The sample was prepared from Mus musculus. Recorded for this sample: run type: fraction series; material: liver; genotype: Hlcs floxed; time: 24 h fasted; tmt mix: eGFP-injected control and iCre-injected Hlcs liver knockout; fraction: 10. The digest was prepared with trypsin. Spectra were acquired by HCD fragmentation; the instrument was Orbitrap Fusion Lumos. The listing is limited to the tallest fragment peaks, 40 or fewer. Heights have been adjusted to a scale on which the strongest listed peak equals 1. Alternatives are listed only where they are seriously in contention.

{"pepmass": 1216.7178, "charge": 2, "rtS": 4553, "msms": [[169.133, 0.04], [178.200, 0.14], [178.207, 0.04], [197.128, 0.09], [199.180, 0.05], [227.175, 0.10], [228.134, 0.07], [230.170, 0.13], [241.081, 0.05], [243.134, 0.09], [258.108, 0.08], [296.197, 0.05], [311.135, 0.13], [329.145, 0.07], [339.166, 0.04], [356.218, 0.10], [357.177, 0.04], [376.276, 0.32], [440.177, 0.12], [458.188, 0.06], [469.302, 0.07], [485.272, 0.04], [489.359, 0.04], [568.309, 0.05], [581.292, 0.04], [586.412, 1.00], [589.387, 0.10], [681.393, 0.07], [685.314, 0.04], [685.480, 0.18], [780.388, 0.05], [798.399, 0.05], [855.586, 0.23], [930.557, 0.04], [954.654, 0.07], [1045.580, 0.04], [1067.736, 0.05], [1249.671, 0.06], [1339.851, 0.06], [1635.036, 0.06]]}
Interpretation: EAQELNLPVVGSQLVGLVPLK[TMT6plex] 98%
Modified residues: a TMT 6/10/11-plex tag on K21
Monoisotopic mass: 2431.4253 Da
Bonds covered: 12 of 20
Protein: Formimidoyltransferase-cyclodeaminase (Ftcd, Q91XD4)
Stretches of unproven order: E1-Q3, L5-N6, P8-V10, G11-Q13, G16-L17
Peak labels: 376.276 (y1); 489.359 (y2); 586.412 (y3); 685.480 (y4); 855.586 (y6); 954.654 (y7); 1067.736 (y8); 1339.851 (y11); 1635.036 (y14); 329.145 (b3); 458.188 (b4); 685.314 (b6); 798.399 (b7); 311.135 (b3-H2O); 440.177 (b4-H2O); 780.388 (b7-H2O); 169.133 (internal-PV-CO); 197.128 (internal-PV); 228.134 (internal-LN); 243.134 (internal-EL); 258.108 (internal-QE); 296.197 (internal-PVV); 339.166 (internal-ELN-H2O); 357.177 (internal-ELN); 568.309 (internal-PVVGSQ); 230.170 (whole tag)